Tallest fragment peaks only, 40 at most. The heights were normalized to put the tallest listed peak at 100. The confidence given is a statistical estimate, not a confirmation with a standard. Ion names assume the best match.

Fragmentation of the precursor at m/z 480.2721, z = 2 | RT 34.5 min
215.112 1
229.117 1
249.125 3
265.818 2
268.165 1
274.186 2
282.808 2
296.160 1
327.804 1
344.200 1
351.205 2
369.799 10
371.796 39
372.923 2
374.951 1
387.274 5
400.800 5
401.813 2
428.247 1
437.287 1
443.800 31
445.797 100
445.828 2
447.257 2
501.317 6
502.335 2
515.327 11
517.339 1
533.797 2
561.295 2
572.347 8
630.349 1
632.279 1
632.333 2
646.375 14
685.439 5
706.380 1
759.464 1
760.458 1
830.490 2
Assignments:
274.186 → y2 +VR
387.274 → y3 +L
515.327 → y4 +Q
646.375 → y5 +M
759.464 → y6 +L
830.490 → y7 +A
296.160 → b3-H2O
First choice: EALMQLVR (confidence 90%)
Modified residues: none; Calculated mass: 958.5270 Da; Precursor error: +2.8 ppm; Share of listed intensity explained: 13%; Cleavages seen: 6 of 7; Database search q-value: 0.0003; Protein: Transcriptional regulator, GntR family (BruAb2_1014, F8WJU3); Location: 65-72; Precursor neutral mass: 958.530 Da; Stretches of unproven order: V7-R8

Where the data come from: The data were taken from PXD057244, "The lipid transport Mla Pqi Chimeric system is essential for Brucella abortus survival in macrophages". Species: Brucella abortus. Sample details: material: cell lysate; extract: Strep-tag affinity pull-down of MpcA (MagStrep XT beads). enzyme=trypsin. Instrument = timsTOF Pro.